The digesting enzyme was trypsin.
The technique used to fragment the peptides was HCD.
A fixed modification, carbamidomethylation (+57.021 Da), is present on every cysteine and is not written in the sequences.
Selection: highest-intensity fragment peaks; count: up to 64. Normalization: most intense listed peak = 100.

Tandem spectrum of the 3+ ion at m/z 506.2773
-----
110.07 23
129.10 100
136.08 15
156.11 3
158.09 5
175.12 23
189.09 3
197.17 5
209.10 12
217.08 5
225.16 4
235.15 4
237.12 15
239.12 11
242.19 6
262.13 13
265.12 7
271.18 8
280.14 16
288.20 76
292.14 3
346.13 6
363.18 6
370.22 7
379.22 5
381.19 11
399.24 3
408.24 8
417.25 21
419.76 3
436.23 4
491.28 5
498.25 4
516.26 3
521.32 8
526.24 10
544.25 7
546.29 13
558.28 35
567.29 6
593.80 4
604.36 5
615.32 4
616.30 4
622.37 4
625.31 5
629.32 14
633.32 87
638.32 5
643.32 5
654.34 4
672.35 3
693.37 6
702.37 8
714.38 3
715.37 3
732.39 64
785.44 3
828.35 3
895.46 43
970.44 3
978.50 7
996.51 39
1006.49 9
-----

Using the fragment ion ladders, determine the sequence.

At charge 3+, a precursor m/z of 506.2773 gives a neutral mass of 1515.810 Da.

y ladder from the C-terminus, baseline water + proton = 19.018:
y1 175.12: +156.10 = R
y2 288.20: +113.08 = L/I
y3 417.25: +129.05 = E
y4 546.29: +129.04 = E
y5 633.32: +87.03 = S
y6 732.39: +99.07 = V
y7 895.46: +163.07 = Y
y8 996.51: +101.05 = T
Subtract the last y ion from the whole peptide (MH+): 520.31 = a gap, not read here

Beginning at a proton (1.007), read the b ions from the N-terminus:
b2 242.19: +241.18 = a gap, perhaps K + L/I
b? 521.32: +279.13 = a gap, not read here
b? 622.37: +101.05 = T
b? 785.44: +163.07 = Y

Partial sequence: <gap 241.18><gap 279.13>TYVSEELR. Any L could be I.

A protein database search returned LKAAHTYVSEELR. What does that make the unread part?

Gap 241.18 -> LK (241.179)
Gap 279.13 -> AAH (279.133)
The peptide's calculated mass is 1515.805 Da.

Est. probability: 99%
Assignments: H immonium 110.07; Y immonium 136.08; y1-NH3 158.09; y1 175.12; int. SE-CO 189.09; int. AH 209.10; int. SE 217.08; b2-NH3 225.16; int. TY-CO 237.12; int. HT 239.12; b2 242.19; int. TY 265.12; y2-NH3 271.18; int. AAH 280.14; y2 288.20; int. SEE 346.13; int. AAHT 381.19; y3-H2O 399.24; int. KAAH 408.24; y3 417.25; b5 521.32; y4 546.29; y9-H2O^2 558.28; y9^2 567.29; y10-H2O^2 593.80; b6-H2O 604.36; b11^2 615.32; y5-NH3 616.30; b6 622.37; y11-H2O^2 629.32; y5 633.32; y11^2 638.32; y12-H2O^2 693.37; y12^2 702.37; y6-H2O 714.38; y6-NH3 715.37; y6 732.39; b7 785.44; y7 895.46; y8-H2O 978.50; y8 996.51